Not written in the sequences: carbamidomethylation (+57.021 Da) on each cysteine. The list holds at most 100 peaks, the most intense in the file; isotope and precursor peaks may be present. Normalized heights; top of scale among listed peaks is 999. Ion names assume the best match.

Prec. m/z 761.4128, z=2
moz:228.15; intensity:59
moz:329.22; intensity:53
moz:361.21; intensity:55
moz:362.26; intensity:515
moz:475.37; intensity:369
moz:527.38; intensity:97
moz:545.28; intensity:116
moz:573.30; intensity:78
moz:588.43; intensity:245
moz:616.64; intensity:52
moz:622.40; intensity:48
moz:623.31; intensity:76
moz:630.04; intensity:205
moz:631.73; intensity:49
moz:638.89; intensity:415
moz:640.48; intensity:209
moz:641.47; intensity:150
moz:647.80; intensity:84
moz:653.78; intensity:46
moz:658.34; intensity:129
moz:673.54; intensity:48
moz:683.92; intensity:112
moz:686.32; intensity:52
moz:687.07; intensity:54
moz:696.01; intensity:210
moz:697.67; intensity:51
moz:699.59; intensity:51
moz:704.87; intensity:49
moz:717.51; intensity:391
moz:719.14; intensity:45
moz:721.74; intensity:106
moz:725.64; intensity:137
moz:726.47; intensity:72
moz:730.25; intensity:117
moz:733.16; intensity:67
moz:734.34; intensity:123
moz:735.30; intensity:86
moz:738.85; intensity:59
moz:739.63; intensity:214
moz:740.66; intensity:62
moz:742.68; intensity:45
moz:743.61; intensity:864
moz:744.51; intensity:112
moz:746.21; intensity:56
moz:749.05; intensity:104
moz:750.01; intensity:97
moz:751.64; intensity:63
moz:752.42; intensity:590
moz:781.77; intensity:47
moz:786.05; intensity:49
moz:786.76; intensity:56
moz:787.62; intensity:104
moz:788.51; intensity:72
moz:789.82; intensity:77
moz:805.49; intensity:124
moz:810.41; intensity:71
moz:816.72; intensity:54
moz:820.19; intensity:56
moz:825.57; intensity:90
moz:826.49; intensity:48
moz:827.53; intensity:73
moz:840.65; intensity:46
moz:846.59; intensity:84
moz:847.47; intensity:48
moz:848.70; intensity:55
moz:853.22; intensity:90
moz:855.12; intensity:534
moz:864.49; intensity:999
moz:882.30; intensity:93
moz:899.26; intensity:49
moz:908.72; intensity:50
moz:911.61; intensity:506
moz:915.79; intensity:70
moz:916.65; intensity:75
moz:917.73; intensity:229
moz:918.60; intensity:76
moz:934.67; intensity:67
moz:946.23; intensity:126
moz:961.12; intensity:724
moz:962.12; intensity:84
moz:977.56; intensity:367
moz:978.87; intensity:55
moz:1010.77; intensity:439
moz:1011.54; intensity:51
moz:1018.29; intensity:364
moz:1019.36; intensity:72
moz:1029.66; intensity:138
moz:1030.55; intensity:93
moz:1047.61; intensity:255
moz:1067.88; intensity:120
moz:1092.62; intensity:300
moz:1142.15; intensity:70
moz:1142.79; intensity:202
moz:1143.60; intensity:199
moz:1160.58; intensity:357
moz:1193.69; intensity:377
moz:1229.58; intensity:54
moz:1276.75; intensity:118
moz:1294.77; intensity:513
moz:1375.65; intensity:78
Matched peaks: 362.26 y3 +SQK, 475.37 y4 +L, 588.43 y5 +I, 717.51 y6 +E, 864.49 y7 +F, 977.56 y8 +I, 1092.62 y9 +D, 1193.69 y10 +T, 1294.77 y11 +T, 228.15 b2 +LN, 329.22 b3 +T, 545.28 b5 +TD, 658.34 b6 +I, 805.49 b7 +F, 1047.61 b9 +EI, 1160.58 b10 +L, 1375.65 b12 +SQ, 846.59 y7-H2O, 1276.75 y11-H2O, 696.01 y12-H2O++, 527.38 b5-H2O, 640.48 b6-H2O, 1029.66 b9-H2O, 752.42 precursor-H2O++
Ranking:
  LNTTDIFEILSQK: 99%
Modified residues: none | Molecular formula: C68H112N16O23 | Cleavages seen: 10 of 12

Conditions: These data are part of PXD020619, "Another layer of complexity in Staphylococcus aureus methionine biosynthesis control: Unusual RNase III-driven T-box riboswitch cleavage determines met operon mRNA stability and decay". This one is from Staphylococcus aureus subsp. aureus str. Newman. Enzyme used for proteolysis: trypsin. Which fragmentation method? CID. MS2 resolution: low (0.5 m/z tolerance).